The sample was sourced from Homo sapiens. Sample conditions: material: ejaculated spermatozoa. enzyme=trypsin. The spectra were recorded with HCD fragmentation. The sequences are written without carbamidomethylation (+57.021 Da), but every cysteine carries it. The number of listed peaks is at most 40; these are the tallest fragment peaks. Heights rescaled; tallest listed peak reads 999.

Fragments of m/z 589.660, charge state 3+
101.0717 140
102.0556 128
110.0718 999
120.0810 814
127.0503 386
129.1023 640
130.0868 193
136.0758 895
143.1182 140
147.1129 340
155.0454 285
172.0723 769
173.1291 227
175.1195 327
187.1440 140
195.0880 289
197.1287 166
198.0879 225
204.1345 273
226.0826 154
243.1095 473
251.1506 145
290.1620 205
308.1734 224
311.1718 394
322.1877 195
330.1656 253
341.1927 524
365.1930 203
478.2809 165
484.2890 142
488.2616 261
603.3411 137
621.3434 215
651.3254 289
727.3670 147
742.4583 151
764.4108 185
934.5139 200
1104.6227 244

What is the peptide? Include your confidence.
#1 GNAIGLHGLGLLYFHGK | 0.99

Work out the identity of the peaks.
* 110.0718 = imm(H)
* 120.0810 = imm(F)
* 129.1023 = y1-H2O
* 130.0868 = y1-NH3
* 136.0758 = imm(Y)
* 147.1129 = y1
* 155.0454 = b2-NH3
* 172.0723 = b2
* 195.0880 = int. HG
* 204.1345 = y2
* 226.0826 = b3-NH3
* 243.1095 = b3
* 251.1506 = int. LH
* 308.1734 = int. GLH
* 341.1927 = y3
* 365.1930 = int. GLHG
* 488.2616 = y4
* 621.3434 = y11++
* 651.3254 = y5
* 764.4108 = y6
* 934.5139 = y8
* 1104.6227 = y10

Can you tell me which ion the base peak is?
The identity of the m/z 110.0718 peak is imm(H): the immonium ion of histidine.

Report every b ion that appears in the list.
b2 and b3.